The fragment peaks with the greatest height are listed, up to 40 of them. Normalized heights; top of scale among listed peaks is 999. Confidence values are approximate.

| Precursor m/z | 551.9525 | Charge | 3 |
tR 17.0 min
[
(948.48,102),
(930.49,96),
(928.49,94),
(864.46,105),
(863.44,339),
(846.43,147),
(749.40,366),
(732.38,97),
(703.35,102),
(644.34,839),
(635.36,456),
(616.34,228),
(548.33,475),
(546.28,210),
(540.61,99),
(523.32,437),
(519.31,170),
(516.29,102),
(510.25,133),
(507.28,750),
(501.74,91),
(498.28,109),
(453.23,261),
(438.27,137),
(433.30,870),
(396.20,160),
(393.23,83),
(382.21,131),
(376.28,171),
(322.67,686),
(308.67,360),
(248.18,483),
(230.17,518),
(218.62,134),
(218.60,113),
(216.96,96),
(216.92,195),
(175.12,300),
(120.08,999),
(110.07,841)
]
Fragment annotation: {"120.08": "immonium F", "433.30": "y_2", "110.07": "immonium H", "644.34": "b_3", "507.28": "b_2", "322.67": "b_3(2+)", "230.17": "tag ion", "548.33": "y_3", "635.36": "y_4", "749.40": "y_5", "863.44": "y_6", "453.23": "b_5(2+)", "616.34": "a_3", "376.28": "y_1", "396.20": "b_4(2+)", "510.25": "b_6(2+)", "732.38": "y_5-17", "501.74": "b_6-17(2+)", "393.23": "b_1"}
Candidate peptides:
1. (tmt)-YNHFNNSDGK(tmt) | 99%
Modifications: a TMT 6/10/11-plex tag on the N-terminus and a TMT 6/10/11-plex tag on K10
Molecular formula: C67[13C]8H110N18[15N]2O22
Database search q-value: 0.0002
Source protein: Major facilitator superfamily domain-containing protein 6 (Mfsd6, A6INV8)
Position in protein: 396-405
Taxon: Rattus norvegicus
Residues whose order the peaks leave open: none

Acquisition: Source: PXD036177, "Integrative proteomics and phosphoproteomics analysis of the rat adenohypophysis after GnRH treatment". organism=Rattus norvegicus. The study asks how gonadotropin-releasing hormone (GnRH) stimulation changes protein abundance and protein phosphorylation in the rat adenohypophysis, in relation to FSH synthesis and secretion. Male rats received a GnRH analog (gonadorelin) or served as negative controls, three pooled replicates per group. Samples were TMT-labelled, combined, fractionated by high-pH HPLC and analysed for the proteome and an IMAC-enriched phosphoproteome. Sample conditions: material: adenohypophysis; multiplexed conditions: negative control and GnRH (gonadorelin) treated. The digesting enzyme was trypsin. Instrument: Q Exactive HF; fragmentation: HCD.